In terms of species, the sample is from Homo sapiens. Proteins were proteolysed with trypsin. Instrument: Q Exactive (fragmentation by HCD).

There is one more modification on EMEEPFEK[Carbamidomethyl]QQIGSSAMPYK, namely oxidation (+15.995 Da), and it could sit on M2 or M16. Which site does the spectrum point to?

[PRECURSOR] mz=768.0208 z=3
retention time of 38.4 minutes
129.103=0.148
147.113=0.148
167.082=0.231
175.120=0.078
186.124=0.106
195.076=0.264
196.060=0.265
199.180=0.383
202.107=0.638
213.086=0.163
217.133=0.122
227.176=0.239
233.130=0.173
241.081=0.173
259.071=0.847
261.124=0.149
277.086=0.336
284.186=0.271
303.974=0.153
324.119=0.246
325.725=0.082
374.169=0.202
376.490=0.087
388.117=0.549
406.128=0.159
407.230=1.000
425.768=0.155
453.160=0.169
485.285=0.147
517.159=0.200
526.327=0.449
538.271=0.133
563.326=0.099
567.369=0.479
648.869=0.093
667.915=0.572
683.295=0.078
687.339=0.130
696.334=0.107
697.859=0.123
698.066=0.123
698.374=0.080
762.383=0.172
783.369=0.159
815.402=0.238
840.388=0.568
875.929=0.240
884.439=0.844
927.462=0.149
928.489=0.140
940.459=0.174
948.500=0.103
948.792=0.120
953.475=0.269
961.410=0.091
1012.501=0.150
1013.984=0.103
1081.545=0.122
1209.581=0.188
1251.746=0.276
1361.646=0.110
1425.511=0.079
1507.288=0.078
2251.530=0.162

ion(s): b_2 at 277.086, y_8 at 840.388 and y_15^2 at 884.439 | fits: M2 | does not fit: M16. The modified site is M2, giving EM[Oxidation]EEPFEK[Carbamidomethyl]QQIGSSAMPYK.

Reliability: probable
Other candidates: EM[Oxidation]EEPFE[Carbamidomethyl]KQQIGSSAMPYK - unlikely
Fragment assignments, taking the likeliest candidate: 129.103 -> y_1-H2O | 147.113 -> y_1 | 213.086 -> b_2-CH4SO | 259.071 -> b_2-H2O | 261.124 -> y_4-NH3^2 | 277.086 -> b_2 | 374.169 -> internal EPF | 388.117 -> b_3-H2O | 406.128 -> b_3 | 407.230 -> y_3 | 517.159 -> b_4-H2O | 538.271 -> y_4 | 696.334 -> y_6 | 697.859 -> y_12^2 | 762.383 -> y_13^2 | 783.369 -> y_7 | 815.402 -> internal PFEK[Carbamidomethyl]QQ | 840.388 -> y_8 | 875.929 -> y_15-NH3^2 | 884.439 -> y_15^2 | 940.459 -> y_16-NH3^2 | 953.475 -> y_9 | 1081.545 -> y_10 | 1209.581 -> y_11